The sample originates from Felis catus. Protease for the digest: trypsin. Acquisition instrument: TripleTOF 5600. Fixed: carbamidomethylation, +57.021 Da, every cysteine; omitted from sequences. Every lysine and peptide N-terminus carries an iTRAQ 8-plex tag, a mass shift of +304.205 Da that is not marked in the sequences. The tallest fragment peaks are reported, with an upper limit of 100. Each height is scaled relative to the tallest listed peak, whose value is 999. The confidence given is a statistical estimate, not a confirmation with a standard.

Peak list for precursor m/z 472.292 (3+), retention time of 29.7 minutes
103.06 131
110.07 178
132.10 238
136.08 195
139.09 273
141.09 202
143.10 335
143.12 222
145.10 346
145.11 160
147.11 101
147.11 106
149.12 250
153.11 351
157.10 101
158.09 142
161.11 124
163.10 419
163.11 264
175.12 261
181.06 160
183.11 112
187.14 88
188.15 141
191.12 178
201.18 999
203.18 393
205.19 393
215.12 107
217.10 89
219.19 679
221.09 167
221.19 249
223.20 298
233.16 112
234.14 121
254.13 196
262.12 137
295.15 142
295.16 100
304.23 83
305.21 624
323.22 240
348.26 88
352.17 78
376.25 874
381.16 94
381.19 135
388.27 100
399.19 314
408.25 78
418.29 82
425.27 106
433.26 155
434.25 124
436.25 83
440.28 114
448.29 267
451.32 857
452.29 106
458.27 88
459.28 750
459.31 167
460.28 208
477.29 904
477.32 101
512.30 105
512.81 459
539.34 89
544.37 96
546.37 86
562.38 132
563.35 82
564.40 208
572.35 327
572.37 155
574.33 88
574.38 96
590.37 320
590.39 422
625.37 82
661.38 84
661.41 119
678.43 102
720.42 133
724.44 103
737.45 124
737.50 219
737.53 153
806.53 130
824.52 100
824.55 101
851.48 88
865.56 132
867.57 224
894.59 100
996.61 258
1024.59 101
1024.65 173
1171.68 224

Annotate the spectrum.
* 451.32 = y1 +K
* 564.40 = y2 +L
* 376.25 = b1 +A
* 477.29 = b2 +T
* 737.45 = b4 +IF
* 661.41 = y3-NH3
* 459.28 = b2-H2O
* 572.37 = b3-H2O
* 562.38 = a3
* 305.21 = intact tag

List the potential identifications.
  ATIFNLK | very likely, 90%